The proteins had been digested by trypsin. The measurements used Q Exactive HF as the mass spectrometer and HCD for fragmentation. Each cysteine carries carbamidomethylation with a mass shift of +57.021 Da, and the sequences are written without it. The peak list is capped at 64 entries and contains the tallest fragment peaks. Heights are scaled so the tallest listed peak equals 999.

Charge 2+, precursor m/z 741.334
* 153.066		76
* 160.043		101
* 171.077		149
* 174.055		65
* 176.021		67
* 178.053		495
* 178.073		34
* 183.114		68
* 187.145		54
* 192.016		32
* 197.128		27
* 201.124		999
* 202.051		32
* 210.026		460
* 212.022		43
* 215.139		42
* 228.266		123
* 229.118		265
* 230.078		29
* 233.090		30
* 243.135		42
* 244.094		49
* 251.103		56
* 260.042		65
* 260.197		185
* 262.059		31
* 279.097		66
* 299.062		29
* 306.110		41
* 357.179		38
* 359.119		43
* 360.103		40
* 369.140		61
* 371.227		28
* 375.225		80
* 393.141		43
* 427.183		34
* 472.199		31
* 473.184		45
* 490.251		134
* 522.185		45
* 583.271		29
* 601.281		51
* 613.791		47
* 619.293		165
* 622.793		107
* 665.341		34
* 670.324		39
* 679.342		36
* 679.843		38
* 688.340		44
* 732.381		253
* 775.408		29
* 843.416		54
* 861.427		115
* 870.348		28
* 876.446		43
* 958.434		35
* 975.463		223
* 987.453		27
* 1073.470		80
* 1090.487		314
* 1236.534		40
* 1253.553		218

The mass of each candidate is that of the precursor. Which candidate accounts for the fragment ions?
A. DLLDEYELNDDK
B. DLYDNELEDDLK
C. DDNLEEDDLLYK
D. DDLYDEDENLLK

B (DLYDNELEDDLK). Matches among the b and y ions: 2 for A, 10 for B, 0 for C and 2 for D.

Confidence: confident
What each peak is: 201.12 is a2+, 215.14 is internal EL-CO, 229.12 is b2+, 230.08 is internal DN, 243.14 is internal EL, 244.09 is internal NE, 251.10 is internal YD-CO, 260.20 is y2+, 279.10 is internal YD, 357.18 is internal NEL, 359.12 is internal DNE, 360.10 is internal EDD, 375.23 is y3+, 393.14 is internal YDN, 490.25 is y4+, 522.19 is internal YDNE, 601.28 is y5-H2O+, 619.29 is y5+, 732.38 is y6+, 843.42 is y7-H2O+, 861.43 is y7+, 958.43 is y8-NH3+, 975.46 is y8+, 1073.47 is y9-NH3+, 1090.49 is y9+, 1236.53 is y10-NH3+, 1253.55 is y10+